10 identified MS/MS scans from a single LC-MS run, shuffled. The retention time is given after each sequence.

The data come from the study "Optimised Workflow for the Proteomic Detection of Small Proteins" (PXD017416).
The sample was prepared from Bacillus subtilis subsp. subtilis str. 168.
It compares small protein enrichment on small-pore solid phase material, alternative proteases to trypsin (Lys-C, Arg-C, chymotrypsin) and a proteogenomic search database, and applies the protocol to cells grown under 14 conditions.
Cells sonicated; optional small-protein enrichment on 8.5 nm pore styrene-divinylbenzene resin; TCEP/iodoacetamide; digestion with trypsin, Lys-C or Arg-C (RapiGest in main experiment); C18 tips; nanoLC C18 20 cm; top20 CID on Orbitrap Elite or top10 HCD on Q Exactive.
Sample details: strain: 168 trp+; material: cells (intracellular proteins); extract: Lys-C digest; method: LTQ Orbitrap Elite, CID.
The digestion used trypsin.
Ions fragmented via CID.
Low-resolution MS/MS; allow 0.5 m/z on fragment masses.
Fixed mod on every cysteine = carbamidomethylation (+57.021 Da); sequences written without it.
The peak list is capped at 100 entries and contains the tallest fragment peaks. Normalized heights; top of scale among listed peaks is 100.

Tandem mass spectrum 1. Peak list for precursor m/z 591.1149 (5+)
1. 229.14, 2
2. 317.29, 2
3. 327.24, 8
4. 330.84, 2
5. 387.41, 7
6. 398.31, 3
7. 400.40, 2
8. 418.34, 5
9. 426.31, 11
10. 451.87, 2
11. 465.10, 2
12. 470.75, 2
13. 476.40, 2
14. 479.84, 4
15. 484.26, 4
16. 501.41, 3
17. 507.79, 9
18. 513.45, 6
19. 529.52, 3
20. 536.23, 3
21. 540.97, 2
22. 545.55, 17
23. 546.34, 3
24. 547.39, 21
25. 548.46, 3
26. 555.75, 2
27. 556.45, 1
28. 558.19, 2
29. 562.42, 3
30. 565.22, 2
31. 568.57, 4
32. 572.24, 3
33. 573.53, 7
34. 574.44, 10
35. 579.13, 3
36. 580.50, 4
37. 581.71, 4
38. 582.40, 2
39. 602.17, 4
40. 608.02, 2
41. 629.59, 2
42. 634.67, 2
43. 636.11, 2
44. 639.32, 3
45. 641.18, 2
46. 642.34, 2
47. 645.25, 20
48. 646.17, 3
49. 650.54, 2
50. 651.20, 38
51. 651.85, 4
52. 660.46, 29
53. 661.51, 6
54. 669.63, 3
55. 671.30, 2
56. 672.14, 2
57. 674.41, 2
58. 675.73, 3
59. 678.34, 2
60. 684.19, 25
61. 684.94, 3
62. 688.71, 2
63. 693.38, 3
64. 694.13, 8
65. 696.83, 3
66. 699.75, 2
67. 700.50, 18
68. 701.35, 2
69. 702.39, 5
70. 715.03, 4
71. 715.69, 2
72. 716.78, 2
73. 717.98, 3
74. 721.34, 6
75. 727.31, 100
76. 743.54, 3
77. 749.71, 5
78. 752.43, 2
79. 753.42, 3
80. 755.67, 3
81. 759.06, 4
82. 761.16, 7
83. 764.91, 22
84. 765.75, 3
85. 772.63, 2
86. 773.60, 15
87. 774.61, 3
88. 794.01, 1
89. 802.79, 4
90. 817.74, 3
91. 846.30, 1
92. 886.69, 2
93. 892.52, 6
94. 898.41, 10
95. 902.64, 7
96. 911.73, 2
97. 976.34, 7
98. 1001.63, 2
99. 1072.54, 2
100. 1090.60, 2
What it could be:
* KDPIHRQAPSFDQLSTEVEILETGIK [99%]
Interpreted peaks: 418.34 y4; 426.31 a4; 507.79 b13+++; 545.55 b14+++; 547.39 y5; 548.46 y5 M+1; 574.44 b5-NH3 or b15+++; 651.20 b17+++; 660.46 y6; 661.51 y6 M+1; 684.19 b18+++; 727.31 b19+++; 764.91 b20+++; 773.60 y7; 774.61 y7 M+1; 898.41 b24+++; 1001.63 y9
RT (min): 48.6

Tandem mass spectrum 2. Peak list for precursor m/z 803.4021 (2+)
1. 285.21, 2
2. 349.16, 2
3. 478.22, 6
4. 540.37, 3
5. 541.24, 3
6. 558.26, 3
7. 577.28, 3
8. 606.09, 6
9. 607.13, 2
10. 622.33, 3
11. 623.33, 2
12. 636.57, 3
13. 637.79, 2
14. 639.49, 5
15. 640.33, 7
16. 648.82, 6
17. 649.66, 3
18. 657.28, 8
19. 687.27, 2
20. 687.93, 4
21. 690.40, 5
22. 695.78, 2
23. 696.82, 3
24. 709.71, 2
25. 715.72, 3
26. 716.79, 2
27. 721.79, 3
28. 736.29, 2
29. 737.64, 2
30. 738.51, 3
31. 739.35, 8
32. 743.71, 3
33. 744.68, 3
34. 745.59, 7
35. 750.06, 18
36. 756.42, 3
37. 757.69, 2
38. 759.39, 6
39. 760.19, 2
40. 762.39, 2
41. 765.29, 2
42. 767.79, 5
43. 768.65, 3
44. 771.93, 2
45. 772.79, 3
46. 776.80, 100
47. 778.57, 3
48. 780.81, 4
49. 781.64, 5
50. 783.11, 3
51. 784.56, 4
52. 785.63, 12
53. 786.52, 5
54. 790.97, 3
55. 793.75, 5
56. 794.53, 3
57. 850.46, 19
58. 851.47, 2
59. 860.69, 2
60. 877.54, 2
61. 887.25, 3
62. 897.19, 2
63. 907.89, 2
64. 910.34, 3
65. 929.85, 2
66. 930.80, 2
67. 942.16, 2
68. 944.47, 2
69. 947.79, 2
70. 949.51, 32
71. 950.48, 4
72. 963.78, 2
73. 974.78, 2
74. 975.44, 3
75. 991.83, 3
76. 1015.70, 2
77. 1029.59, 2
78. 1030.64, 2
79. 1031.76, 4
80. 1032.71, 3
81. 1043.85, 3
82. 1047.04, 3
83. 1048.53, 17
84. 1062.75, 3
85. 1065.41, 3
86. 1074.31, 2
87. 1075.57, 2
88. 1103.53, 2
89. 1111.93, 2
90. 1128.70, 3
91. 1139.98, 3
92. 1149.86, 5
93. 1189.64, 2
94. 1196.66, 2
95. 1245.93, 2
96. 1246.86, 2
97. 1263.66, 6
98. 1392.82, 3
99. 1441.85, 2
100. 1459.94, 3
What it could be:
* VNENTVVCIVEAMK [99%]
Interpreted peaks: 349.16 y3; 478.22 y4; 558.26 b5; 577.28 y5; 640.33 b6-NH3; 657.28 b6; 690.40 y6; 696.82 y12++; 739.35 b7-NH3; 756.42 b7; 850.46 y7; 851.47 y7 M+1; 949.51 y8; 950.48 y8 M+1; 1029.59 b9; 1048.53 y9; 1128.70 b10; 1263.66 y11
RT (min): 47.7

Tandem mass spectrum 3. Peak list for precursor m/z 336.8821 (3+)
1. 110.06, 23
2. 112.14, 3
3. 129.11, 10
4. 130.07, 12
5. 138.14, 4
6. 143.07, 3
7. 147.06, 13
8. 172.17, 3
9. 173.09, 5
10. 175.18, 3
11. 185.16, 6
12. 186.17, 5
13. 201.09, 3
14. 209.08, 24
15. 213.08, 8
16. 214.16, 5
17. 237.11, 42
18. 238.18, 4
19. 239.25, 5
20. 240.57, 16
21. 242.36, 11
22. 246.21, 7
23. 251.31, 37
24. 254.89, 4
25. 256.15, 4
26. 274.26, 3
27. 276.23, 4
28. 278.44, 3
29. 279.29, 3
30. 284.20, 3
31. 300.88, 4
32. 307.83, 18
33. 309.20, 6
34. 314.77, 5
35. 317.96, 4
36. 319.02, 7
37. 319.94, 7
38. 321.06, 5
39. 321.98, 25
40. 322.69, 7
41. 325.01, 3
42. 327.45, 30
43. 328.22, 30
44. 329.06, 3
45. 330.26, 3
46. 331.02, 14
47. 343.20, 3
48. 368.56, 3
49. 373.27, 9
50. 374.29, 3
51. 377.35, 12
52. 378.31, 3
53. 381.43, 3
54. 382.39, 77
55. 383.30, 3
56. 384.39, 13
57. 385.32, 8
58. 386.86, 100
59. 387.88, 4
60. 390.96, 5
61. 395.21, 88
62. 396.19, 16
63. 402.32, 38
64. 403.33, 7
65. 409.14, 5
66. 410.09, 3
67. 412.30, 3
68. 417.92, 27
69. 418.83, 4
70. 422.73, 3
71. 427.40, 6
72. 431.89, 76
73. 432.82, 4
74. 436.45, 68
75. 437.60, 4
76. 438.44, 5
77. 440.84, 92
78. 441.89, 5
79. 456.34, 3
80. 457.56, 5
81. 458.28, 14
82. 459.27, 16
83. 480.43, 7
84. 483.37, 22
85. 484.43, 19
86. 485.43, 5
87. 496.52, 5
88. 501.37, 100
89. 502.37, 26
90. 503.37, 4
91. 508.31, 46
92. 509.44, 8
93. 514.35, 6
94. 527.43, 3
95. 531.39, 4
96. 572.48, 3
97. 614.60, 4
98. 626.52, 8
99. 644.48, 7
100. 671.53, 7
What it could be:
* HVTGIVRVK [99%]
Interpreted peaks: 110.06 imm. H; 129.11 y1-H2O; 130.07 y1-NH3; 147.06 y1; 209.08 a2; 237.11 b2; 246.21 y2; 251.31 y4++; 307.83 y5++; 331.02 precursor-H2O+++; 373.27 b7-H2O++; 382.39 b7++; 386.86 y7++; 395.21 b4; 396.19 b4 M+1; 402.32 y3; 403.33 y3 M+1; 431.89 b8++; 436.45 y8++; 501.37 y4; 502.37 y4 M+1; 508.31 b5; 509.44 b5 M+1; 671.53 y6
RT (min): 11.7

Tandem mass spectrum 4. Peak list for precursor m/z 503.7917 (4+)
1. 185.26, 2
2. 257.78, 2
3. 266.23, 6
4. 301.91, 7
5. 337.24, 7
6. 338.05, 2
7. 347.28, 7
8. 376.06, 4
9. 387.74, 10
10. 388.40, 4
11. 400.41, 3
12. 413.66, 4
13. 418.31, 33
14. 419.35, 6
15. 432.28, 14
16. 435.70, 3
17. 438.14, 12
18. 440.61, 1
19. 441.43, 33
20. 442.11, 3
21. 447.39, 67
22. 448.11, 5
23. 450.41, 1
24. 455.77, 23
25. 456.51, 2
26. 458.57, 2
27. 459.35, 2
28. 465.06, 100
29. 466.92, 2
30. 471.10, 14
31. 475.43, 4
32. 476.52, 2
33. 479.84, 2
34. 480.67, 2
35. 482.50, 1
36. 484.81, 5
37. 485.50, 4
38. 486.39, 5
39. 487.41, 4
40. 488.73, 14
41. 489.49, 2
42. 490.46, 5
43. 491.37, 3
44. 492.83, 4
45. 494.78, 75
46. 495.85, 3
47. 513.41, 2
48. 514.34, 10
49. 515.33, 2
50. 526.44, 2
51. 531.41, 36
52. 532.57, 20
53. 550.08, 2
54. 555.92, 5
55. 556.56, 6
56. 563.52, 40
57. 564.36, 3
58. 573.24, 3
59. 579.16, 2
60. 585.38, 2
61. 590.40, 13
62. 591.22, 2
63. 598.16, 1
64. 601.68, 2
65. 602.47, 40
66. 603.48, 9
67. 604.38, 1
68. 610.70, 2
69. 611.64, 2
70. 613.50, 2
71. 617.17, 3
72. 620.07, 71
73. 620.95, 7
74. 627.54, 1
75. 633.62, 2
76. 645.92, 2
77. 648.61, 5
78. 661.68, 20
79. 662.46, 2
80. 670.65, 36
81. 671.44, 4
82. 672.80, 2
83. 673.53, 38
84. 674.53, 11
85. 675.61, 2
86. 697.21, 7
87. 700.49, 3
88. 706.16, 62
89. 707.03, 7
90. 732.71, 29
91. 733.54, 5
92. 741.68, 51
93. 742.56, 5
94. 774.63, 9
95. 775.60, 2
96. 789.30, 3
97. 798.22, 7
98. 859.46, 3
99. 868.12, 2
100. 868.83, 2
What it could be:
* RELDVVREQLTAAIASLK [99%]
Interpreted peaks: 347.28 y3; 387.74 y8++; 418.31 y4; 419.35 y4 M+1; 447.39 b11+++; 471.10 b12+++; 494.78 b13+++; 514.34 b4; 515.33 b4 M+1; 531.41 y5; 563.52 b9++; 602.47 y6; 603.48 y6 M+1; 620.07 b10++; 661.68 b11-H2O++; 670.65 b11++; 673.53 y7; 674.53 y7 M+1; 700.49 y13++; 706.16 b12++; 732.71 b13-H2O++; 741.68 b13++; 774.63 y8; 775.60 y8 M+1
RT (min): 53.7

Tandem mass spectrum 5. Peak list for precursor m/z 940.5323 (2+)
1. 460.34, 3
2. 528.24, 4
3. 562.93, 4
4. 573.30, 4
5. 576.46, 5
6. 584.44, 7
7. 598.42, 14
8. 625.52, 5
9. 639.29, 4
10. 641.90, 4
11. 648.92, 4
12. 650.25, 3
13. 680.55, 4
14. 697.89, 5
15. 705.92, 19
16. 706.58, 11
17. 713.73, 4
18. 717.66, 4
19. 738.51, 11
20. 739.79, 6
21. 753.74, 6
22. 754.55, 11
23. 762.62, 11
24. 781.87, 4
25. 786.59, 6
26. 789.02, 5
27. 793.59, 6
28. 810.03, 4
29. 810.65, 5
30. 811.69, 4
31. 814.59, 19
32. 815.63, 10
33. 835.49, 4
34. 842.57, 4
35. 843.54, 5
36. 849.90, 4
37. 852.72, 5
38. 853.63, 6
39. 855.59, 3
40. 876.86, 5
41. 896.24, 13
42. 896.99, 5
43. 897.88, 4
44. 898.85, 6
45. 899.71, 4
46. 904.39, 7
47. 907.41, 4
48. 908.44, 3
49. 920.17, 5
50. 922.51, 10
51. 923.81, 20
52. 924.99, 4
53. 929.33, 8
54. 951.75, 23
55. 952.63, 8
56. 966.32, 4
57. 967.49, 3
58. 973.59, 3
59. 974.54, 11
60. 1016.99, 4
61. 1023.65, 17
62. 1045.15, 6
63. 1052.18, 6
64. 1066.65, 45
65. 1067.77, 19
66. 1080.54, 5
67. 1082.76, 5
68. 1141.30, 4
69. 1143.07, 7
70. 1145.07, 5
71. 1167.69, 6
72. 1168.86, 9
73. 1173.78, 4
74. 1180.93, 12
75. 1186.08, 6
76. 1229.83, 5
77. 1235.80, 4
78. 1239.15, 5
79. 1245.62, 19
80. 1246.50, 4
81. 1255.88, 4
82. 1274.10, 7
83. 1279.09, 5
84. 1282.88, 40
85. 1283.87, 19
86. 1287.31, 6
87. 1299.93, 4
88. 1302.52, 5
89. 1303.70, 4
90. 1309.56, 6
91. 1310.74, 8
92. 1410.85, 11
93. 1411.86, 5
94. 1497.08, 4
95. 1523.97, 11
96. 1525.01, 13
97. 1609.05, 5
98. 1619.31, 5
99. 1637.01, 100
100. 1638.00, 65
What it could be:
* AAVLNRINVDTDQIIPK [99%]
Interpreted peaks: 598.42 y5; 625.52 b6; 705.92 b13++; 706.58 y12++; 738.51 b7; 754.55 y13-H2O++; 762.62 b14++; 814.59 y7; 815.63 y7 M+1; 835.49 b8-NH3; 852.72 b8; 896.24 y16-H2O++; 951.75 b9; 952.63 b9 M+1; 1066.65 b10; 1067.77 b10 M+1; 1167.69 b11; 1255.88 y11; 1282.88 b12; 1283.87 b12 M+1; 1410.85 b13; 1523.97 b14; 1525.01 b14 M+1; 1637.01 b15; 1638.00 b15 M+1
RT (min): 38.4

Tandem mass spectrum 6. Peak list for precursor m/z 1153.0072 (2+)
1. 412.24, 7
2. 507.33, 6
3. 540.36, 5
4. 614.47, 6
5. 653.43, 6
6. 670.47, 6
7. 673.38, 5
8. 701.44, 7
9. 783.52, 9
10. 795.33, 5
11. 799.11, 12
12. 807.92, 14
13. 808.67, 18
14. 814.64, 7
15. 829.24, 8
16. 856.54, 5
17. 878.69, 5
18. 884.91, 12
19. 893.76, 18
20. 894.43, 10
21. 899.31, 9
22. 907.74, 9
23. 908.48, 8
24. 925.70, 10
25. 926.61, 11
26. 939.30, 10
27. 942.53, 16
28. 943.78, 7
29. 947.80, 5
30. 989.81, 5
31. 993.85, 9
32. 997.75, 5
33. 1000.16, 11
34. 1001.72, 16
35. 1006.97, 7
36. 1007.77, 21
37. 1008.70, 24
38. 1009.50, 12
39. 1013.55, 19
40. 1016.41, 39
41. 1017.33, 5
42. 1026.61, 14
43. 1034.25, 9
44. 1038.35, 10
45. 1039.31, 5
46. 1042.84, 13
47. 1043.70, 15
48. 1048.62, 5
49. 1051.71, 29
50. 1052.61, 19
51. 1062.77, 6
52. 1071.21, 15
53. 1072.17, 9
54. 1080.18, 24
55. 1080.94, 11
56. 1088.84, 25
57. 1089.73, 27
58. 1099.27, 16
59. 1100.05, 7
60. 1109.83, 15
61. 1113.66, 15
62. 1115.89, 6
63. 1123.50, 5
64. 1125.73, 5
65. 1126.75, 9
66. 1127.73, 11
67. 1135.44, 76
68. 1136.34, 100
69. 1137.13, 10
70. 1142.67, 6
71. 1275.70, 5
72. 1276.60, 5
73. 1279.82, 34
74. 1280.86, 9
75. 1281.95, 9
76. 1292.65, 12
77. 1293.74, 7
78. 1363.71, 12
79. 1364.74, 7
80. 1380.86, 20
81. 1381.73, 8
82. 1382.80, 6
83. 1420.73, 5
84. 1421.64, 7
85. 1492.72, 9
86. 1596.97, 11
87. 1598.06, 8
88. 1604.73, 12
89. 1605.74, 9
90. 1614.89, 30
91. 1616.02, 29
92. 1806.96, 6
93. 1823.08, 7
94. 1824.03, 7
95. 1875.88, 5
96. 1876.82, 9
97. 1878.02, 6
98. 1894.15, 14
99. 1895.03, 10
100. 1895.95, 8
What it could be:
* CETEGNPHTHEAGALSMAHAGK [99%]
Interpreted peaks: 412.24 y4; 507.33 y11++; 614.47 y6; 673.38 b6-H2O; 701.44 y7; 807.92 y16++; 814.64 y8; 893.76 y18++; 908.48 b8-NH3; 942.53 y10; 1008.70 y20++ or b9-H2O; 1013.55 y11; 1016.41 b19++; 1026.61 b9; 1051.71 b20++; 1080.18 b21++; 1125.73 y12-NH3; 1135.44 a10; 1142.67 y12; 1275.70 b11-NH3; 1276.60 b11-NH3 M+1; 1279.82 y13; 1280.86 y13 M+1; 1292.65 b11; 1293.74 b11 M+1; 1363.71 b12; 1364.74 b12 M+1; 1380.86 y14; 1381.73 y14 M+1; 1420.73 b13; 1604.73 b15; 1605.74 b15 M+1; 1614.89 y16; 1616.02 y16 M+1; 1823.08 b17; 1824.03 b17 M+1; 1875.88 b18-H2O; 1876.82 b18-NH3; 1878.02 b18-NH3 M+1
RT (min): 14.0

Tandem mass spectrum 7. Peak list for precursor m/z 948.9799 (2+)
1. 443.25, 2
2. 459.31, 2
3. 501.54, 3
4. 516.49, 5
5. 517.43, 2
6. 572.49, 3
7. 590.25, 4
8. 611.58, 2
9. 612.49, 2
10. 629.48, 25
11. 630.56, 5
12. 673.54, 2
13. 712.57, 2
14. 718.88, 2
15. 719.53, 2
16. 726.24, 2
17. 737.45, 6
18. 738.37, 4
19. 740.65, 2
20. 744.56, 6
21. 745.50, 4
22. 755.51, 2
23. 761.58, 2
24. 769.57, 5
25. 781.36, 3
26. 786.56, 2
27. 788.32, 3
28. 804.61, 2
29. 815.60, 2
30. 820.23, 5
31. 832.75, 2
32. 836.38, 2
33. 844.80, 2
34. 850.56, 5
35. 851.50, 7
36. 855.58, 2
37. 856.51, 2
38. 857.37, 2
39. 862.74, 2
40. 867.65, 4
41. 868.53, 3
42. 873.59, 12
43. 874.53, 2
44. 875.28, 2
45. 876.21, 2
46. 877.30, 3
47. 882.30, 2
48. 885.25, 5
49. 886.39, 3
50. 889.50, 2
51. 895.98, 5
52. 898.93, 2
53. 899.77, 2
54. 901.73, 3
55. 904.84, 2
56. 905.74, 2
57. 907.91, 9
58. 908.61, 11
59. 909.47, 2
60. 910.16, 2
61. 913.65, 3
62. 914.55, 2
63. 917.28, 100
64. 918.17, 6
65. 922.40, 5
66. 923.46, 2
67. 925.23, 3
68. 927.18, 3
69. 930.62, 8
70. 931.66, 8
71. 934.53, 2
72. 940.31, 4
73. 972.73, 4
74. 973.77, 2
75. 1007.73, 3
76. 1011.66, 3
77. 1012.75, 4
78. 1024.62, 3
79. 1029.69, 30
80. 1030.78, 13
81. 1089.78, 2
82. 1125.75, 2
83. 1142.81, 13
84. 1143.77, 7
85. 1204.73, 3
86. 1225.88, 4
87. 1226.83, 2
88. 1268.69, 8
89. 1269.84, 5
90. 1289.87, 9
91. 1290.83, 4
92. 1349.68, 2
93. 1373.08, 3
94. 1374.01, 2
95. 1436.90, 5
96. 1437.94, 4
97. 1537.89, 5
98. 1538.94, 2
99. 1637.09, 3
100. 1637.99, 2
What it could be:
* SGNTTFM(ox)IGVEDIRVNK [99%]
Interpreted peaks: 516.49 y4; 517.43 y4 M+1; 612.49 y5-NH3; 629.48 y5; 630.56 y5 M+1; 737.45 b7-H2O; 744.56 y6; 850.56 b8-H2O; 851.50 b8-NH3; 855.58 y7-H2O; 873.59 y7; 874.53 y7 M+1; 908.61 b9-NH3; 909.47 b9-NH3 M+1; 972.73 y8; 973.77 y8 M+1; 1011.66 y9-H2O; 1012.75 y9-NH3; 1024.62 b10; 1029.69 y9; 1030.78 y9 M+1; 1142.81 y10; 1143.77 y10 M+1; 1268.69 b12; 1269.84 b12 M+1; 1289.87 y11; 1290.83 y11 M+1; 1436.90 y12; 1437.94 y12 M+1
RT (min): 35.7

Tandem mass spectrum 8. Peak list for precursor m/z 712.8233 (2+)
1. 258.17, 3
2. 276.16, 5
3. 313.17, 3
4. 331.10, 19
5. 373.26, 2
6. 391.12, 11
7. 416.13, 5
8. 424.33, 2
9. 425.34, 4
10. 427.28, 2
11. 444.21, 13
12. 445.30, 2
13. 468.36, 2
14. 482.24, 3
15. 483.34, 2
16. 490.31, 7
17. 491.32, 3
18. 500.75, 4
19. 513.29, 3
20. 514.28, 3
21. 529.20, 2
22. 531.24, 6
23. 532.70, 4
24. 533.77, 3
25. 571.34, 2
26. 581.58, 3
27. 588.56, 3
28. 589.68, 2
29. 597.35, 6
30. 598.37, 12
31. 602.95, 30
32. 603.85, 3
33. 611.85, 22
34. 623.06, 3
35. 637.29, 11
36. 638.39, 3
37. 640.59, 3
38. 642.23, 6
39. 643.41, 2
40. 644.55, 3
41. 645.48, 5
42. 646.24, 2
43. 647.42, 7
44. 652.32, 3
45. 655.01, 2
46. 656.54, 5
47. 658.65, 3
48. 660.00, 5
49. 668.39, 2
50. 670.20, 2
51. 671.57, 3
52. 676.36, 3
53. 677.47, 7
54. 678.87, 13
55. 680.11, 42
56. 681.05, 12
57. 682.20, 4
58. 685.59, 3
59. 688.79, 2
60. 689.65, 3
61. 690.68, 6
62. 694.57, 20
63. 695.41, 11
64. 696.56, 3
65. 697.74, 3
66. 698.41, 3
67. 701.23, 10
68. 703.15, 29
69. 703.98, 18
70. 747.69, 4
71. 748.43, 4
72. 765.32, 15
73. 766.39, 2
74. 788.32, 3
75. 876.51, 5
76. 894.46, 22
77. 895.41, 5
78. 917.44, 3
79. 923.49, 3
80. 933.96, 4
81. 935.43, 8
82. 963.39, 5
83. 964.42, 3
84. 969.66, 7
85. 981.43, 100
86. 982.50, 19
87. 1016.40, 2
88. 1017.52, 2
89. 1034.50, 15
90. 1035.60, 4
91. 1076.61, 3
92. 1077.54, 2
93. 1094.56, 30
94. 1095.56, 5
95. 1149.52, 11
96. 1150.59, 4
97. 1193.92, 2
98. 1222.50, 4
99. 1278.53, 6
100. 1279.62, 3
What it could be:
* MAQISEQM(ox)VDEK [99%]
Interpreted peaks: 258.17 y2-H2O; 276.16 y2; 313.17 b3-H2O; 331.10 b3; 391.12 y3; 427.28 b4-NH3; 444.21 b4; 445.30 b4 M+1; 490.31 y4; 513.29 b5-H2O; 531.24 b5; 602.95 y10-H2O++; 611.85 y10++; 637.29 y5; 638.39 y5 M+1; 642.23 b6-H2O; 643.41 b6-H2O M+1; 765.32 y6; 766.39 y6 M+1; 788.32 b7; 894.46 y7; 895.41 y7 M+1; 917.44 b8-H2O; 935.43 b8; 963.39 y8-H2O; 981.43 y8; 982.50 y8 M+1; 1016.40 b9-H2O; 1034.50 b9; 1035.60 b9 M+1; 1076.61 y9-H2O; 1094.56 y9; 1095.56 y9 M+1; 1149.52 b10; 1150.59 b10 M+1; 1222.50 y10; 1278.53 b11; 1279.62 b11 M+1
RT (min): 19.4

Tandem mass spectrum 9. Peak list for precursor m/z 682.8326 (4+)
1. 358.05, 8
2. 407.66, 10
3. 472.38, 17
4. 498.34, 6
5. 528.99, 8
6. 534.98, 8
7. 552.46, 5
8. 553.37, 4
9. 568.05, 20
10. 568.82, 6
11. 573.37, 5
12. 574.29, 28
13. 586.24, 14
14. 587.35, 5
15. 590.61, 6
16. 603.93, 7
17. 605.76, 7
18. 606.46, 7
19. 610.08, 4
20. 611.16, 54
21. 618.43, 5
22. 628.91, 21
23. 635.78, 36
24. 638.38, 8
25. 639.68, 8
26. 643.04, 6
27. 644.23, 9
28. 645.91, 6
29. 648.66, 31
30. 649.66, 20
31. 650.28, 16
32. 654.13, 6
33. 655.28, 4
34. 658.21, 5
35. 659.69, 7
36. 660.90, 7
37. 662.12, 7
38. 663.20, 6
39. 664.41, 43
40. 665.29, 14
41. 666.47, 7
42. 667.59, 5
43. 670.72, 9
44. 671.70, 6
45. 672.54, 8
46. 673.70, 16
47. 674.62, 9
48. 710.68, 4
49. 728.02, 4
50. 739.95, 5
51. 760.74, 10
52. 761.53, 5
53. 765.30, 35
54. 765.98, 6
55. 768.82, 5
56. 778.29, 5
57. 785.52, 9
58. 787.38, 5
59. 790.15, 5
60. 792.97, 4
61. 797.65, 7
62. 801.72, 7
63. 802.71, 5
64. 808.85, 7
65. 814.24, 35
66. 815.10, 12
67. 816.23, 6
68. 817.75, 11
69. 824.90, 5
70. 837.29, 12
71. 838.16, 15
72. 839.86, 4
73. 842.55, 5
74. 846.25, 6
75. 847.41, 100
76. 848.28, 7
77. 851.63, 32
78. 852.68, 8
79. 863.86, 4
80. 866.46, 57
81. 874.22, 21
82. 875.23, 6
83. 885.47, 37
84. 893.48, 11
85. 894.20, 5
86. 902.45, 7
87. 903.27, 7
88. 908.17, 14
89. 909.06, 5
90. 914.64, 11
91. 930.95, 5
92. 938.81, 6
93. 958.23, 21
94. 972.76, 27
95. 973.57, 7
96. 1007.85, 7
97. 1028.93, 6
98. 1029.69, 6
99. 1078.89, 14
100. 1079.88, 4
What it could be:
* ERYHEVELCDRDVIEIVHFVGGG [99%]
Interpreted peaks: 407.66 b6++; 472.38 b7++; 528.99 b8++; 573.37 y6; 586.24 b4; 587.35 b4 M+1; 648.66 b15+++; 672.54 y7; 765.30 b18+++; 785.52 y8; 814.24 b6 or b19+++; 837.29 y15++; 847.41 b20+++; 851.63 b13++; 866.46 b21+++; 885.47 b22+++; 893.48 y16++; 908.17 b14++; 914.64 y9; 958.23 y17++; 972.76 b15++; 1078.89 b17++
RT (min): 50.1

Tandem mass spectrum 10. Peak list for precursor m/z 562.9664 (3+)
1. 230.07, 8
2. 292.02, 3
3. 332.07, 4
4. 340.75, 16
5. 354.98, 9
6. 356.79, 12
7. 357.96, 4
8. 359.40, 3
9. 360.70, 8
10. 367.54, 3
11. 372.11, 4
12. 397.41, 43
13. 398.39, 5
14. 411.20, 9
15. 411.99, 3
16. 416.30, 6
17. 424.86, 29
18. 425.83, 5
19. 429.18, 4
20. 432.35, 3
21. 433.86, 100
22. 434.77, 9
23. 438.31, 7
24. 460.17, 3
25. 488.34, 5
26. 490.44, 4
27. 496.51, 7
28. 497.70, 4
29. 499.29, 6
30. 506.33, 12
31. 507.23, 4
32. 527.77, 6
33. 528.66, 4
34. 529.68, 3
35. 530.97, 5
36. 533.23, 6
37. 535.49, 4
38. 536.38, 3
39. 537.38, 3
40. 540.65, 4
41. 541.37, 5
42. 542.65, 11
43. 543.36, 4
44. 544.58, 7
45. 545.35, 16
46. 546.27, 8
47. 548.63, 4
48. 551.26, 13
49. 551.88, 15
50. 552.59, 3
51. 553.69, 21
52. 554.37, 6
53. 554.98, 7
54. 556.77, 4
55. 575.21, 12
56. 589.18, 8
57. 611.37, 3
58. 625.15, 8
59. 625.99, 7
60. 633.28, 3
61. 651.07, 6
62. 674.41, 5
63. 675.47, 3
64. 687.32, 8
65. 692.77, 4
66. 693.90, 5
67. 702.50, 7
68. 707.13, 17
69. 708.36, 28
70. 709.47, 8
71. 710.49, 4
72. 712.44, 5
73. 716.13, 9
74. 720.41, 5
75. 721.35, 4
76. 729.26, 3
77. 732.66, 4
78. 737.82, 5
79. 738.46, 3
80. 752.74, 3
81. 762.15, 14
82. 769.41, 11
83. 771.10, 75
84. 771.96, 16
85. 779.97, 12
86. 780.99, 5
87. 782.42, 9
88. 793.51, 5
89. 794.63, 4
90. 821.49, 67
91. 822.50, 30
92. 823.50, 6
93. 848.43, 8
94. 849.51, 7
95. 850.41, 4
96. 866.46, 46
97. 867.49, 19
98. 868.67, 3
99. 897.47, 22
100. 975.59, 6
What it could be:
* FGSRLFIPGHHYQK [99%]
Interpreted peaks: 354.98 b6++; 356.79 y5++; 411.20 b7++; 433.86 y7++; 438.31 y3; 543.36 b5-H2O; 575.21 y4; 707.13 b12++; 708.36 b6; 709.47 b6 M+1; 712.44 y5; 762.15 b13-H2O++ or y13-NH3++; 769.41 y6; 771.10 b13++; 821.49 b7; 822.50 b7 M+1; 866.46 y7; 867.49 y7 M+1; 975.59 b9
RT (min): 18.4